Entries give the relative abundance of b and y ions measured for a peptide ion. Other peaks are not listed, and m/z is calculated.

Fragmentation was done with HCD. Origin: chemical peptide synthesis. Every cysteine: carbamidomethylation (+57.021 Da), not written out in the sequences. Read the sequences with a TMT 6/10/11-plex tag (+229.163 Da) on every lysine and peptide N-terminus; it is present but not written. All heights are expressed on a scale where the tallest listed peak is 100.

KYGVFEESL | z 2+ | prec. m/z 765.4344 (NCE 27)
132.10 <2> y1
219.13 <7> y2
348.18 <2> y3
453.79 <15> b4++
527.33 <16> b5++
587.43 <7> b1
591.85 <43> b6++
624.29 <1> y5
656.37 <100> b7++
699.89 <72> b8++
750.49 <2> b2
807.51 <2> b3
906.58 <7> b4
943.44 <2> y8
1053.65 <4> b5
1182.69 <4> b6
1311.73 <3> b7

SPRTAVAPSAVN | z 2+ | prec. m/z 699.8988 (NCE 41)
133.06 <33> y1
232.13 <11> y2
317.20 <13> b1
421.26 <13> b6++
456.78 <31> b7++
487.25 <5> y5
505.30 <25> b8++
548.82 <100> b9++
584.34 <59> b10++
633.87 <9> b11++
671.40 <2> b4
742.44 <8> b5
841.51 <18> b6
912.55 <34> b7
985.54 <3> y10
1009.60 <2> b8
1082.60 <9> y11
1096.63 <25> b9
1167.67 <27> b10

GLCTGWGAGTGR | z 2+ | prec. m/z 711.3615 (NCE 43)
175.12 <100> y1
232.14 <14> y2
287.19 <71> b1
333.19 <8> y3
390.21 <16> y4
400.28 <38> b2
461.25 <13> y5
518.27 <20> y6
560.31 <40> b3
661.35 <29> b4
704.35 <7> y7
718.38 <57> b5
761.37 <20> y8
862.42 <18> y9
904.45 <14> b6
961.48 <29> b7
1022.45 <14> y10
1247.60 <7> b11

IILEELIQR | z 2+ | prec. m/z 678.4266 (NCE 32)
175.12 <70> y1
303.18 <11> y2
343.25 <100> b1
416.26 <7> y3
456.34 <49> b2
529.35 <46> y4
569.42 <24> b3
658.39 <36> y5
698.46 <36> b4
787.43 <20> y6
827.51 <63> b5
900.51 <36> y7
940.59 <50> b6
1013.60 <74> y8
1053.68 <28> b7
1181.73 <12> b8

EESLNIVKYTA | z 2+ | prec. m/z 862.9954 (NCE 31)
359.21 <19> b1
488.26 <23> b2
575.29 <15> b3
686.42 <100> b8++
688.37 <17> b4
711.42 <38> y4
767.95 <81> b9++
802.41 <38> b5
810.49 <28> y5
818.47 <83> b10++
915.50 <37> b6
923.58 <13> y6
1014.57 <32> b7
1037.62 <21> y7
1150.70 <9> y8
1237.74 <18> y9
1366.78 <14> y10

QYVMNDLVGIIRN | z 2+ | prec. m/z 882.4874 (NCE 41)
133.06 <1> y1
289.16 <7> y2
358.23 <100> b1
402.25 <6> y3
515.33 <4> y4
521.29 <68> b2
572.35 <11> y5
620.36 <55> b3
751.40 <21> b4
784.50 <52> y7
816.46 <4> b12++
865.44 <9> b5
899.53 <6> y8
980.47 <63> b6
1013.57 <7> y9
1093.55 <18> b7
1144.61 <11> y10
1192.62 <4> b8
1243.68 <5> y11
1249.64 <8> b9
1406.75 <6> y12

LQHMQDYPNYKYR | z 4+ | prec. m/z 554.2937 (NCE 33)
175.12 <12> y1
304.69 <100> b3++
338.18 <2> y2
343.25 <14> b1
357.20 <4> y6+++
370.21 <22> b4++
429.76 <2> y4++
434.24 <24> b5++
471.31 <94> b2
486.78 <4> y5++
491.75 <51> b6++
535.30 <59> y6++
536.27 <12> y10+++
573.28 <12> b7++
581.95 <14> y11+++
608.37 <67> b3
616.83 <96> y7++
621.81 <2> b8++
626.33 <4> b11+++
674.35 <61> y8++
678.83 <2> b9++
680.69 <4> b12+++
738.38 <90> y9++
803.90 <41> y10++
1069.60 <2> y6